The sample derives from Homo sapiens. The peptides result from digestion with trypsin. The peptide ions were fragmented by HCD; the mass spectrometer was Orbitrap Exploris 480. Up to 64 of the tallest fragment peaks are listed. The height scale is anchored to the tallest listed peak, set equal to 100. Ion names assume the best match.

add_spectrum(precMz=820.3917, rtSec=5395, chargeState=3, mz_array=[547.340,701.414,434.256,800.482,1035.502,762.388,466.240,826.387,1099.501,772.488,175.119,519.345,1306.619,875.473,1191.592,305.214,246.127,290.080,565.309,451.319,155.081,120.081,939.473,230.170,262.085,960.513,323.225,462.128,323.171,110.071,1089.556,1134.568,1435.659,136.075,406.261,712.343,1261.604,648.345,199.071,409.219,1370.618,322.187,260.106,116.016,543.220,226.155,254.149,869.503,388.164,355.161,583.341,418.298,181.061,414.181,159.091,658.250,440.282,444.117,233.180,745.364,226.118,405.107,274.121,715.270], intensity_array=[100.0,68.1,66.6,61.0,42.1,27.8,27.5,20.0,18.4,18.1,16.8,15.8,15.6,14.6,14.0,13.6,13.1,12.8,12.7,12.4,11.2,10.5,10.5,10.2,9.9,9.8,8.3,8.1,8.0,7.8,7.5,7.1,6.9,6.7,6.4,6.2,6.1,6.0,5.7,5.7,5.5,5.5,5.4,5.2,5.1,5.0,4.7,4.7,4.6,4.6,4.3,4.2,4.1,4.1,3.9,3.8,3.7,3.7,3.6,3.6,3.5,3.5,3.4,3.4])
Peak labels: y1 at 175.119 | y2 at 322.187 | y3 at 409.219 | y4 at 466.240 | y5 at 565.309 | y6 at 712.343 | y7 at 826.387 | y8 at 939.473 | y9 at 1099.501 | y12 at 1370.618 | b1 at 434.256 | b2 at 547.340 | b4 at 701.414 | b5 at 800.482 | b6 at 960.513 | b7 at 1089.556 | b9 at 1261.604 | y6-64 at 648.345 | y7-64 at 762.388 | y8-64 at 875.473 | y9-64 at 1035.502 | y10-64 at 1134.568 | y11-64 at 1191.592 | y12-64 at 1306.619 | y13-64 at 1435.659 | a1 at 406.261 | a2 at 519.345 | a5 at 772.488 | int(PG) at 155.081 | int(C(+57.02)I-28) at 246.127 | int(PGV) at 254.149 | int(VC(+57.02)) at 260.106 | int(NM(+15.99)) at 262.085 | int(C(+57.02)I) at 274.121 | int(C(+57.02)E) at 290.080 | int(C(+57.02)IN) at 388.164 | int(C(+57.02)EN(+0.98)) at 405.107 | int(PGVC(+57.02)) at 414.181 | int(C(+57.02)EN(+0.98)G) at 462.128 | int(PGVC(+57.02)E) at 543.220 | int(PGVC(+57.02)EN(+0.98)) at 658.250 | imm. F at 120.081 | cleaved tag at 305.214
Suggested sequence: (+304.21)-EIPGVC(+57.02)EN(+0.98)GVC(+57.02)INM(+15.99)VGSFR
Confidence: high
Modified residues: a TMTpro tag on the N-terminus, carbamidomethylation on C6, deamidation on N8, carbamidomethylation on C11 and oxidation on M14 | Calculated mass: 2458.1615 Da | Intensity explained: 86% | Bonds covered: 16 of 18 | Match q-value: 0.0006 | Measured neutral mass: 2458.153 Da | Stretches of unproven order: P3-G4, N8-G9